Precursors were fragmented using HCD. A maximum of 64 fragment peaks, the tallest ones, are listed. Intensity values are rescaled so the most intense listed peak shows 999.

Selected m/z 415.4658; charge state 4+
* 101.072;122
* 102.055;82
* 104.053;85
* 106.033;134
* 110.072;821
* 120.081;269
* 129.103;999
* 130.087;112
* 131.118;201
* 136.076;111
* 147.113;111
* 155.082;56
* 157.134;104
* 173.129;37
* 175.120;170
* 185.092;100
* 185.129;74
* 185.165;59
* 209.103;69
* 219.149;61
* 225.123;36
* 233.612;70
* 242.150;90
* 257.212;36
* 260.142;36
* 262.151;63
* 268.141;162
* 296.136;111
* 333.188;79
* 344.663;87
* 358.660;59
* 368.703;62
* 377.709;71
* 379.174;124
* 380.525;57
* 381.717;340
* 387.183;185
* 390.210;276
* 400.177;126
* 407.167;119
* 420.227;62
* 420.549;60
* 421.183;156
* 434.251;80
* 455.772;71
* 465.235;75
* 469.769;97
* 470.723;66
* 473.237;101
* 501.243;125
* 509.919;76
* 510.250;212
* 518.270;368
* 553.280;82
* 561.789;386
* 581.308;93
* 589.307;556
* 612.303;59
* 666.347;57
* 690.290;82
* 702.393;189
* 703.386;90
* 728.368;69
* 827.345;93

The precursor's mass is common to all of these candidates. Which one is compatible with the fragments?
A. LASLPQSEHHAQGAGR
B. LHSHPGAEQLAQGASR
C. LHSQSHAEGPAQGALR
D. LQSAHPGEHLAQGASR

D.

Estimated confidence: almost certain
Peak labels: y1 = 175.120, y2 = 262.151, y3 = 333.188, y4 = 390.210, y5 = 518.270, y6 = 589.307, y7 = 702.393, y8²⁺ = 420.227, y11²⁺ = 561.789, y12³⁺ = 420.549, y14³⁺ = 473.237, b2 = 242.150, y5-NH3 = 501.243, y11-NH3²⁺ = 553.280, b2-NH3 = 225.123, b5-H2O²⁺ = 260.142, b9-NH3²⁺ = 470.723, int. SAH = 296.136, int. HPGE = 421.183, imm. Q = 101.072, imm. E = 102.055, imm. H = 110.072